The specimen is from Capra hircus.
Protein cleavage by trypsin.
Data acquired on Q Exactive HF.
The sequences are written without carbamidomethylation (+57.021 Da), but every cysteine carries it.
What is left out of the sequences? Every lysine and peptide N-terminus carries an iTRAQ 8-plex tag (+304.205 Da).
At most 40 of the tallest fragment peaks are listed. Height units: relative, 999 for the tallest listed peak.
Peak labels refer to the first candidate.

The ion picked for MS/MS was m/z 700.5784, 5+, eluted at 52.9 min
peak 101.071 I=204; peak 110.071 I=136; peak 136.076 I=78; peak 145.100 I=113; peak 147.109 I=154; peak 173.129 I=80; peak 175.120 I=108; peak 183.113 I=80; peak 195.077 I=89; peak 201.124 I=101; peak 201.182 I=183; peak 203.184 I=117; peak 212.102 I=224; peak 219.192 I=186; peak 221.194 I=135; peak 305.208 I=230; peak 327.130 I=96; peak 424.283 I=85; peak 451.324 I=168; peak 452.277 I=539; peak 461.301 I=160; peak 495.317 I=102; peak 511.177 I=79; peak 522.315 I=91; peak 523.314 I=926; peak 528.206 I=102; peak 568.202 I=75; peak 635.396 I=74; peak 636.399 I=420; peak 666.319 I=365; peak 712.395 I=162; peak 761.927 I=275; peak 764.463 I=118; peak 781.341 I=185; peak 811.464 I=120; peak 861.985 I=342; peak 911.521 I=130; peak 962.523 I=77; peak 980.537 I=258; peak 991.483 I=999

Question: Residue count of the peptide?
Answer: It has 26 residues.

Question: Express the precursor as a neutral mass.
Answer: The value is 3497.856 Da, the product of (m/z − 1.00728) and 5.

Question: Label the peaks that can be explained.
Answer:
- y1 +R, 175.120
- y5, 666.319
- y6 +D, 781.341
- y8 +PI, 991.483
- y9++ +K, 712.395
- y10++ +V, 761.927
- y11++ +V, 811.464
- y12++ +T, 861.985
- y13++ +V, 911.521
- b1 +F, 452.277
- b2 +A, 523.314
- b3 +I, 636.399
- b4 +Q, 764.463
- b6 +TD, 980.537
- b6-H2O, 962.523
- a1, 424.283
- a2, 495.317
- internal VT-CO, 173.129
- internal VT-H2O, 183.113
- internal VT, 201.124
- internal PN, 212.102
- internal DPN, 327.130
- internal PNSND, 528.206
- imm(Q), 101.071

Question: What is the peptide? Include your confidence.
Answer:
  FAIQTDPNSNDGLVTVVKPIDFETNR, near certain

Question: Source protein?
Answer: Cadherin-2 (CDH2, A0A452F6C4), residues 431 to 456.

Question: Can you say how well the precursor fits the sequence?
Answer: Computed m/z 700.5796, giving -1.7 ppm error.

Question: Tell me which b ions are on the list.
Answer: b1, b2, b3, b4 and b6.